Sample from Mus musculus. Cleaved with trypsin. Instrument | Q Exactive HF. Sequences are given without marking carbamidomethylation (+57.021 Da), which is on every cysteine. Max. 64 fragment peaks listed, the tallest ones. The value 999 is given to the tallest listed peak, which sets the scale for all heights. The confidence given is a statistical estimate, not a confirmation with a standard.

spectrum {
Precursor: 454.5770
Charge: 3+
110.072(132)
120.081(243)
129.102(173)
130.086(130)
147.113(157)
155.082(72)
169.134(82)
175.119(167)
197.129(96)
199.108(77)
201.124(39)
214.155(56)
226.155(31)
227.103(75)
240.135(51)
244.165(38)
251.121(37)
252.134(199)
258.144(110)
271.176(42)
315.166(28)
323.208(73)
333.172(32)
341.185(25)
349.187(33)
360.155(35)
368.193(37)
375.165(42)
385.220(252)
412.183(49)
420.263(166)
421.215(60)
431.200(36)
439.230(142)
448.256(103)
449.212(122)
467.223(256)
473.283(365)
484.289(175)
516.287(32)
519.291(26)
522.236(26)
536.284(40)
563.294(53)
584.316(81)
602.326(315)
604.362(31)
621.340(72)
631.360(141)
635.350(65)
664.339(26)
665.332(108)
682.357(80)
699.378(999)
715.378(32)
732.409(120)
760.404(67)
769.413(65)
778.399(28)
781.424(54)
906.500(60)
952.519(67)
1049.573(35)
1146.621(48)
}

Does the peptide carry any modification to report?
No.

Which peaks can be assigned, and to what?
175.119 [y1 +R], 473.283 [y4 +GQI], 602.326 [y5 +E], 699.378 [y6 +P], 448.256 [y8^2 +PV], 952.519 [y9 +G], 1049.573 [y10 +P], 1146.621 [y11 +P], 467.223 [b6], 760.404 [b9 +PVP], 271.176 [y2-17], 584.316 [y5-18], 682.357 [y6-17], 341.185 [y6-18^2], 781.424 [y7-17], 516.287 [y10-18^2], 449.212 [b6-18], 439.230 [a6], 732.409 [a9], 155.082 [int. PG], 169.134 [int. PV-28], 197.129 [int. PV], 199.108 [int. PE-28], 227.103 [int. PE], 252.134 [int. PPG], 349.187 [int. PPGP], 412.183 [int. PEGQ]

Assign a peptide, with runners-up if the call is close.
* GSAPPGPVPEGQIR 99%

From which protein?
Glutathione S-transferase omega-1 (Gsto1, O09131), residues 12 to 25.

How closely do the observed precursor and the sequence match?
The calculated value is m/z 454.5772, and the resulting error is -0.5 ppm.